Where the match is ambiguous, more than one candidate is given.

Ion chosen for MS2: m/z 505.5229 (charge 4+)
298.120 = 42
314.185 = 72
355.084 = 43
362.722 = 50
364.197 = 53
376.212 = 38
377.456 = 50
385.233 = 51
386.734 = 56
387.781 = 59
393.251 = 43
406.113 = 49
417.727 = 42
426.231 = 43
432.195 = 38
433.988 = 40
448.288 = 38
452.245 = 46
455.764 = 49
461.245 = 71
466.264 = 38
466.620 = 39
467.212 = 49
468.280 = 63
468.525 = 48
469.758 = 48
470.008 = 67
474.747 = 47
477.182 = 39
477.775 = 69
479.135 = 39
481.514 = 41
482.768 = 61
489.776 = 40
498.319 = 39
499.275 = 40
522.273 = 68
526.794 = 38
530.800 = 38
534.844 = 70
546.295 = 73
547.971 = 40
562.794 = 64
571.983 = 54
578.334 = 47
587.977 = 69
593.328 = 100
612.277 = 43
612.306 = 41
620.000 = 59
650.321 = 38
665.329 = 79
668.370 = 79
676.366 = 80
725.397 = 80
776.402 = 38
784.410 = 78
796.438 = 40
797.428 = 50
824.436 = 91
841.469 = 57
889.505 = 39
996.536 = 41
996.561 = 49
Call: GSPPLKEWQSLAGPHSSKL
Conf.: 90%
Alternatives: nothing close
Formula: C91H143N25O27
Intensity explained: 17%
Cleavages seen: 6 of 18
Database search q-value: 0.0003
Source protein: Peroxisomal bifunctional enzyme (Ehhadh, Q9DBM2)
Position in protein: 700-718
Organism: Mus musculus
Observed mass: 2018.062 Da
Residues whose order the peaks leave open: G1-P3, P4-L5, K6-Q9, S10-L11, P14-L19
What each peak is:
ion	m/z
b5	452.245
y10-H2O^2	489.776
y16^3	593.328
y6	668.370
b13^2	676.366
y7	725.397
y14^2	784.410
y8	796.438
y10	996.536

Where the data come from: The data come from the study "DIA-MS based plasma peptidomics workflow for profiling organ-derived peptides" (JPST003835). This sample is of Mus musculus origin. Recorded for this sample: material: kidney; extract: endogenous peptide extract. Take into account that no protease digestion was applied to these peptides. Note that the instrument was timsTOF HT.